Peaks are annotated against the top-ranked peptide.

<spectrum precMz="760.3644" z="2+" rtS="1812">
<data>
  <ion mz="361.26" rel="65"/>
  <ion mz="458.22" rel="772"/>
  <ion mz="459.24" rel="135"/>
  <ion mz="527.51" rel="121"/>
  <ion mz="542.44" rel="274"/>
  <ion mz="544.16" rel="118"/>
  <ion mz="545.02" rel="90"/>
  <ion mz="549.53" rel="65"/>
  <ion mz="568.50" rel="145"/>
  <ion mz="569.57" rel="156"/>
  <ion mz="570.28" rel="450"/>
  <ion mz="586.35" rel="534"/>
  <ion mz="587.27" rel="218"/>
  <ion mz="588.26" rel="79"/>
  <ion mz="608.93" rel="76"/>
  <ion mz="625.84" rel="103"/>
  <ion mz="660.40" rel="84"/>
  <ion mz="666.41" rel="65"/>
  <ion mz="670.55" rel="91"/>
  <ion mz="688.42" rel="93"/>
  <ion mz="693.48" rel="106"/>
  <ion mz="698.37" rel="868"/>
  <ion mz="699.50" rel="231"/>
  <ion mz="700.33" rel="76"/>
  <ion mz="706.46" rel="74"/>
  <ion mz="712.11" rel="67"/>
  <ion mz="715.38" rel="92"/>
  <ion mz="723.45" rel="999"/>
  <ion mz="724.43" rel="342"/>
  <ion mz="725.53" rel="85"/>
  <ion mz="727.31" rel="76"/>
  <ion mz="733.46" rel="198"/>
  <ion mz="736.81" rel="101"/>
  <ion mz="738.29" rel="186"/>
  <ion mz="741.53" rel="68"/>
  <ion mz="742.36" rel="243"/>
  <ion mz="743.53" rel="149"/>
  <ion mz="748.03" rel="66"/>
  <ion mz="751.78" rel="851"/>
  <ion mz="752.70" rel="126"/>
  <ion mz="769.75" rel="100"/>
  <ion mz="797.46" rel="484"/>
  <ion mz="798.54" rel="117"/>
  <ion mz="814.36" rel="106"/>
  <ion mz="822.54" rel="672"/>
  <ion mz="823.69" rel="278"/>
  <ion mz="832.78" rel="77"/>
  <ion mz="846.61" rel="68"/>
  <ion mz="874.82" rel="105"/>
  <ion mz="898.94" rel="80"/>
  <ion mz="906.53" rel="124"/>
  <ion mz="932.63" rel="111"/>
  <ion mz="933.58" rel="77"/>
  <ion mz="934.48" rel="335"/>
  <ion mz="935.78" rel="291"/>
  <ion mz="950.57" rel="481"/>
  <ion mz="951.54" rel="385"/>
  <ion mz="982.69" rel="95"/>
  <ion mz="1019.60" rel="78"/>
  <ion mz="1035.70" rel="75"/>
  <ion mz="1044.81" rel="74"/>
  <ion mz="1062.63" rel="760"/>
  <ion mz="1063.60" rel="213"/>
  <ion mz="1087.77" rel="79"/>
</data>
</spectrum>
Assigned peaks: 361.26 y2 +WR; 458.22 y3 +P; 586.35 y4 +Q; 723.45 y5 +H; 822.54 y6 +V; 950.57 y7 +Q; 1087.77 y8 +H; 625.84 y9(2+) +Y; 570.28 b5; 698.37 b6 +Q; 797.46 b7 +V; 934.48 b8 +H; 1062.63 b9 +Q; 706.46 y5-NH3; 906.53 a8; 751.78 p-H2O(2+); 459.24 y3 isotope; 587.27 y4 isotope; 699.50 b6 isotope; 724.43 y5 isotope; 798.54 b7 isotope; 823.69 y6 isotope; 1063.60 b9 isotope
Sequence: (-17.03)-QTGYHQVHQPWR, probability 0.99
Mods: cyclisation to pyroglutamate on the N-terminus | Theoretical neutral mass: 1518.7116 Da | Precursor mass error: +1.7 ppm | Share of listed intensity explained: 66% | Backbone bonds with an ion: 8 of 11 | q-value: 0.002 | Observed mass: 1518.714 Da | Order taken from the database: Q1-G3, W11-R12

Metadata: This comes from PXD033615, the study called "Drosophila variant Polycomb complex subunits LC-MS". Organism: Drosophila melanogaster. Conditions of this sample: material: embryo nuclear extract; time: 12 to 24 h embryos; treatment: bait Jarid2; genotype: BioTAP-tagged transgenic line; method: BioTAP-XL affinity purification. The peptides result from digestion with trypsin. Peptide fragmentation: CID. MS2 resolution: low (0.5 m/z tolerance).